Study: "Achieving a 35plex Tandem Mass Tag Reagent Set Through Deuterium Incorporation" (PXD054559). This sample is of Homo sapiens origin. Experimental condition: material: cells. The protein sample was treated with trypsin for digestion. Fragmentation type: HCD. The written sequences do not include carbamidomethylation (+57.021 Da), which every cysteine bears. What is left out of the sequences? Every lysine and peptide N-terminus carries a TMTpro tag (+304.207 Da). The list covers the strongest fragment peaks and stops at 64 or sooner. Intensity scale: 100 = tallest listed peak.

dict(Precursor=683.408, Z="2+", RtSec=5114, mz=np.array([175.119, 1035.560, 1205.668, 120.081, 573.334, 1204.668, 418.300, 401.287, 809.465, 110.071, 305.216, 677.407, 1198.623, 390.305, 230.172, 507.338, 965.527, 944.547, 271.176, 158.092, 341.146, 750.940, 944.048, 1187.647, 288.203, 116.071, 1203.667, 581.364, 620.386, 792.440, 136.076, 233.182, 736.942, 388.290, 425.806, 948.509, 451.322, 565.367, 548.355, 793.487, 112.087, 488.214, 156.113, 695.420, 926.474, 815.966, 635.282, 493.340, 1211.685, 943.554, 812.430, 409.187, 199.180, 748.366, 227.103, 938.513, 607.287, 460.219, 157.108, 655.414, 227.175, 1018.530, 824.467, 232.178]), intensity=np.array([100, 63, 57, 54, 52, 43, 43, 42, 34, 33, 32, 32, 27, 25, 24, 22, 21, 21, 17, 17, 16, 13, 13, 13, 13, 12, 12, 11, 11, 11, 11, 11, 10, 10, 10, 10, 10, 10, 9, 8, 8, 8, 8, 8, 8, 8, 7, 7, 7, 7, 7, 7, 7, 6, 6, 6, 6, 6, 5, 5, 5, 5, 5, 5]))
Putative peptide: LFLDGDILR
ID confidence: confident
Lower-ranked matches: none
Theoretical neutral mass: 1364.7988 Da; Intensity explained: 39%; Backbone bonds with an ion: 6 of 8; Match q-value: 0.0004; Order taken from the database: L3-D4, G5-D6
Peak annotations: 112.087: imm R-NH3, 120.081: imm F, 157.108: y1-H2O+, 158.092: y1-NH3+, 175.119: y1+, 271.176: y2-NH3+, 288.203: y2+, 305.216: whole tag, 390.305: a1+, 401.287: y3+, 418.300: b1+, 565.367: b2+, 573.334: y5+, 948.509: y8+, 965.527: b6+